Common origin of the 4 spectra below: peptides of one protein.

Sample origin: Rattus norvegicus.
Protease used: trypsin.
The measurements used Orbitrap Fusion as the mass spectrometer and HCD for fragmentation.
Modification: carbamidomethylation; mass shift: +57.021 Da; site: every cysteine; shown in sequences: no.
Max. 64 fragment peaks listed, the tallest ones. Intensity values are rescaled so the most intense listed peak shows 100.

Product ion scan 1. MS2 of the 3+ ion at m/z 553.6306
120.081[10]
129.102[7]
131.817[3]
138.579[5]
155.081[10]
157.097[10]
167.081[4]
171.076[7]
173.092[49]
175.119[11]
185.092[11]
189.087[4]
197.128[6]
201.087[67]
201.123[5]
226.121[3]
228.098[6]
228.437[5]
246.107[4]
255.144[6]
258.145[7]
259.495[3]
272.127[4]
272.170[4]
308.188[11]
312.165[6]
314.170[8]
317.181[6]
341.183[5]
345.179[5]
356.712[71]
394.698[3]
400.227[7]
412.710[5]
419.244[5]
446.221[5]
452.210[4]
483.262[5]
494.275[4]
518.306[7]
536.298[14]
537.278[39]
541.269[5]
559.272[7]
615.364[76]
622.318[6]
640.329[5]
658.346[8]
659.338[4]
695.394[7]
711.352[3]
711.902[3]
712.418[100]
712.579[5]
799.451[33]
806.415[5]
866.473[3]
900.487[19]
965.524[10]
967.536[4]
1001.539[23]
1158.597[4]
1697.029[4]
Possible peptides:
#1 AELSTGVTTSPPVMLR | 0.99
Peaks accounted for:
internal-GV-CO 129.10
internal-GV 157.10
internal-SP-H2O 167.08
internal-ST-H2O 171.08
a2 173.09
y1 175.12
internal-SP 185.09
internal-ST 189.09
internal-PV 197.13
b2 201.09
internal-LS 201.12
internal-STG-H2O 228.10
internal-STG 246.11
internal-TGV 258.15
y5^2+ 308.19
b3 314.17
internal-STGV 345.18
y6^2+ 356.71
y7^2+ 400.23
y3 419.24
y4 518.31
b6-H2O 541.27
b6 559.27
y5 615.36
b7-H2O 640.33
b7 658.35
y6-NH3 695.39
y6 712.42
y7 799.45
y8 900.49
y9 1001.54

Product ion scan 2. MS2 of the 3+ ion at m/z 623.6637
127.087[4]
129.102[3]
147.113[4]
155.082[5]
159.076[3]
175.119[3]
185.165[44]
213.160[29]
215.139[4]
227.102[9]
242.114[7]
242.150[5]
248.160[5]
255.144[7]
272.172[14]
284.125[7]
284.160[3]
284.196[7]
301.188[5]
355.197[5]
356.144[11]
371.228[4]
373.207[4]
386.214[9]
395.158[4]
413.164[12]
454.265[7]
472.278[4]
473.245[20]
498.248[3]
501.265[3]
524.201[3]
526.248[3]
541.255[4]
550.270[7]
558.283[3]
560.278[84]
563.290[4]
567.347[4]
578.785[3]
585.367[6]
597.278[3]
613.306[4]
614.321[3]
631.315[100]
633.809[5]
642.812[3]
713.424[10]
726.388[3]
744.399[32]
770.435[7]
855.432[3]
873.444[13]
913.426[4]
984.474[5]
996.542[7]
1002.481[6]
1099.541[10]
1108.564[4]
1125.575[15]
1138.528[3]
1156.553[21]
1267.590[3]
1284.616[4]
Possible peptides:
#1 LVASTLQGPEELASSNPR | 0.99
Peaks accounted for:
internal-GP-CO 127.09
internal-GP 155.08
internal-AS 159.08
y1 175.12
a2 185.17
b2 213.16
internal-TL 215.14
internal-PE 227.10
internal-LQ 242.15
y2-NH3 255.14
y2 272.17
internal-GPE 284.13
b3 284.20
internal-PEE 356.14
b4 371.23
internal-ASTL 373.21
y3 386.21
internal-GPEE 413.16
b5-H2O 454.27
b5 472.28
y4 473.25
y10^2+ 550.27
y5 560.28
b6-H2O 567.35
y11^2+ 578.79
b6 585.37
y6-H2O 613.31
y6 631.32
y12-H2O^2+ 633.81
y12^2+ 642.81
b7 713.42
y7-H2O 726.39
y7 744.40
b8 770.44
y8-H2O 855.43
y8 873.44
y9-H2O 984.47
b10 996.54
y9 1002.48
y10 1099.54
b11-NH3 1108.56
b11 1125.58
y11 1156.55
y12-NH3 1267.59
y12 1284.62

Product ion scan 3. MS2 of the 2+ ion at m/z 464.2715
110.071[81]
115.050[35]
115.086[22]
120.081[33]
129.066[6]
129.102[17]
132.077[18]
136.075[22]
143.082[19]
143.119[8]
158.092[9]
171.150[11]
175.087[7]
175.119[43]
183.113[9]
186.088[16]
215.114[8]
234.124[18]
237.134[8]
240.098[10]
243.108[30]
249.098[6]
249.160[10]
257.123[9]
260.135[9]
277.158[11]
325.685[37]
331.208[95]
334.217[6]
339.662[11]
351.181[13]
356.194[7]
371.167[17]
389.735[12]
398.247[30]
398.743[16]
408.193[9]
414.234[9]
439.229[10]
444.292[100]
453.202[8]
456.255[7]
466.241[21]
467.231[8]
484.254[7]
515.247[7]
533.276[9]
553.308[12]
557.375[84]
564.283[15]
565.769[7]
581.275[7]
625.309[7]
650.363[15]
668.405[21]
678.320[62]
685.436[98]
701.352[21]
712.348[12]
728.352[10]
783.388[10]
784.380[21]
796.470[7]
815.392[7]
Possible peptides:
#1 GGQQLLGVR | 0.99
Peaks accounted for:
b2 115.05
y1-NH3 158.09
y1 175.12
internal-GQ 186.09
a3 215.11
b3 243.11
internal-QQ 257.12
y3 331.21
b4 371.17
y4 444.29
a5 456.26
b5-H2O 466.24
b5 484.25
y5 557.38
y6-NH3 668.41
y6 685.44
y7-NH3 796.47

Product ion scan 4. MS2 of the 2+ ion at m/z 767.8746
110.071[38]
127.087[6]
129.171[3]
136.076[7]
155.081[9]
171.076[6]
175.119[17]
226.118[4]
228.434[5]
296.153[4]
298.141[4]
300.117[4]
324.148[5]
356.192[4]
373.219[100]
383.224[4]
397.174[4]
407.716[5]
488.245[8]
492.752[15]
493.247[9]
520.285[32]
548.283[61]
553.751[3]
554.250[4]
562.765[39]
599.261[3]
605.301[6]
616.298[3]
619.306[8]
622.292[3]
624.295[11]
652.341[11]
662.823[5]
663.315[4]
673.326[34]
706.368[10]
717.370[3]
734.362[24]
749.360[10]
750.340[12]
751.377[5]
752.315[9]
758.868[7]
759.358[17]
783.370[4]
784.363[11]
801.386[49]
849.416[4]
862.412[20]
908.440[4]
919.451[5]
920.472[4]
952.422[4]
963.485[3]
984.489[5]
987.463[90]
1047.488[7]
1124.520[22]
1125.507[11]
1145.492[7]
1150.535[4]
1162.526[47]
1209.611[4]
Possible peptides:
#1 [Gln->pyro-Glu]-QVSLHWQGQDPTR | 0.99
Peaks accounted for:
imm. H 110.07
y1 175.12
internal-HW-CO 296.15
b3 298.14
internal-HW 324.15
y3-NH3 356.19
y3 373.22
y4 488.25
a5 520.29
b5 548.28
y9-NH3^2+ 554.25
y9^2+ 562.77
y5 616.30
y10^2+ 619.31
y11^2+ 662.82
y6 673.33
a6 706.37
b6 734.36
precursor-H2O^2+ 758.87
precursor-NH3^2+ 759.36
y7-H2O 783.37
y7-NH3 784.36
y7 801.39
b7 862.41
y8 987.46
y9 1124.52
b10-NH3 1145.49
b10 1162.53

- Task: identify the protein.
  Sialic acid binding Ig like lectin 1 (Siglec1, A0ABK0M248).